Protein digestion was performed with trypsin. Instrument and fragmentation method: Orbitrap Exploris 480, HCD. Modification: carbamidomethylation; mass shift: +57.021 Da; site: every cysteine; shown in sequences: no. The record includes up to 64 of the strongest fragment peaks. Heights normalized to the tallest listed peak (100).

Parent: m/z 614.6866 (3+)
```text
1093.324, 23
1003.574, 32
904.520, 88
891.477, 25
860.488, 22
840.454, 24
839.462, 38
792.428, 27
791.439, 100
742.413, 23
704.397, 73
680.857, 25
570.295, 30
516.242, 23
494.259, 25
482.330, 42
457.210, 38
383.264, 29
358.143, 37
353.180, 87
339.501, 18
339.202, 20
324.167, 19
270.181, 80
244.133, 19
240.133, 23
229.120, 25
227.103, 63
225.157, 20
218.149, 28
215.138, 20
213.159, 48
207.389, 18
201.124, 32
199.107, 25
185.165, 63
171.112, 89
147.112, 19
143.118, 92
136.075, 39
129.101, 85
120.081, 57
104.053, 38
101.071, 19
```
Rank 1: GLVLVPEMVISPLFEKA
P(correct): 99%
Chemical formula: C87H144N18O23S; Mass error: +0.4 ppm; Matched intensity: 66%; Backbone bonds with an ion: 10 of 16; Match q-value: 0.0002
Peak labels: 791.439 is y7 | 143.118 is a2 | 171.112 is b2 | 904.520 is y8 | 270.181 is b3 | 704.397 is y6 | 227.103 is int. PE | 185.165 is int. LV-CO | 120.081 is immonium F | 213.159 is int. LV | 482.330 is b5 | 839.462 is b8 | 457.210 is int. VPEM | 104.053 is immonium M | 358.143 is int. PEM | 1003.574 is y9 | 201.124 is y2-NH3 | 570.295 is int. PEMVI | 383.264 is b4 | 218.149 is y2 | 199.107 is int. PE-CO | 680.857 is y12++ | 494.259 is y4